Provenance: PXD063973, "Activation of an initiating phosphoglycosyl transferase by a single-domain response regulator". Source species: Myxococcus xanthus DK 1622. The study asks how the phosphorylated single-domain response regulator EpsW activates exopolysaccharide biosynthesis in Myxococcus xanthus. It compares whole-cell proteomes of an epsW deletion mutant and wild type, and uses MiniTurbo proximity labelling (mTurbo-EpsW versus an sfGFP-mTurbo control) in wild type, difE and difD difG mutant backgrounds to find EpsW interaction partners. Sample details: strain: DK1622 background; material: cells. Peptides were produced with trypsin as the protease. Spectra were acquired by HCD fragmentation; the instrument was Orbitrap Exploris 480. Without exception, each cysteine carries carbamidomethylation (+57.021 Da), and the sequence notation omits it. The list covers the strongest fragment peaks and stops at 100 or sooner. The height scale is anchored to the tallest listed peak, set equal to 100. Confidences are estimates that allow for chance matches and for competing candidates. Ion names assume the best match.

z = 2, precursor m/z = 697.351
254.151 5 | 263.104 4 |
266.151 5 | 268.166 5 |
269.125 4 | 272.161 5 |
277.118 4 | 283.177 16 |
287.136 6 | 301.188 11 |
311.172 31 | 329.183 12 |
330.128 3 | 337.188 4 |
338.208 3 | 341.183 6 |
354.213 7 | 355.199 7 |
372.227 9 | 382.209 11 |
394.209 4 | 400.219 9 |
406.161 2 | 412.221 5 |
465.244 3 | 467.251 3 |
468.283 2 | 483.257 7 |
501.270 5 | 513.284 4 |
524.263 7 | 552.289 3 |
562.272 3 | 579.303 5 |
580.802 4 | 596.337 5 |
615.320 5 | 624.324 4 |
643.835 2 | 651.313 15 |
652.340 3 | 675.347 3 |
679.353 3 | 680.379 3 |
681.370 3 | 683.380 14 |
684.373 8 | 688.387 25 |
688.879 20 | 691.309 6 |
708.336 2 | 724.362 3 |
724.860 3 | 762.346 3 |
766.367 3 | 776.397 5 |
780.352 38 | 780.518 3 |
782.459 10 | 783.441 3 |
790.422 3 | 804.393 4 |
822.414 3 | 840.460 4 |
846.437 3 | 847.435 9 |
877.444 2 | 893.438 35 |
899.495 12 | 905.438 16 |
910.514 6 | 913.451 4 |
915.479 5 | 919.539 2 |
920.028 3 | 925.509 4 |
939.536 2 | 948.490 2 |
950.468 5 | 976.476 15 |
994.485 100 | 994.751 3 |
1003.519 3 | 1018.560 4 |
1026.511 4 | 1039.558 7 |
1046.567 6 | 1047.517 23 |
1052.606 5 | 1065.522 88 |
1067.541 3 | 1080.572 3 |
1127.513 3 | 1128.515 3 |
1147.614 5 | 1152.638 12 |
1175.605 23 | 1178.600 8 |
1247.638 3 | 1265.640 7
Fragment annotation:
- y8+, 994.485
- y9+, 1065.522
- y6+, 780.352
- y7+, 893.438
- b4-H2O+, 311.172
- y9-H2O+, 1047.517
- b11+, 1175.605
- y5+, 651.313
- y8-H2O+, 976.476
- b4+, 329.183
- b9+, 899.495
- b5-H2O+, 382.209
- a4+, 301.188
- a5+, 372.227
- b5+, 400.219
- y10+, 1178.600
- y11+, 1265.640
- b6-H2O+, 483.257
- y9-H2O++, 524.263
- b10+, 1046.567
- b6+, 501.270
- a11+, 1147.614
- int(ASL), 272.161
- b7-H2O+, 596.337
- b11-H2O++, 579.303
- int(ASL-H2O), 254.151
- y10-H2O++, 580.802
- y11-H2O++, 624.324
- int(FE), 277.118
- y6-H2O+, 762.346
- y11-H2O+, 1247.638
- y3-H2O+, 330.128
- int(FEE), 406.161
Assignment: GASLATLERFEEA, probability 0.99
Mods: none
Elemental formula: C60H96N16O22
Theoretical neutral mass: 1392.6885 Da
Cleavages seen: 10 of 12
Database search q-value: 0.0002
Cleavage: one end was not made by the enzyme
Residues whose order the peaks leave open: G1-A2, E12-A13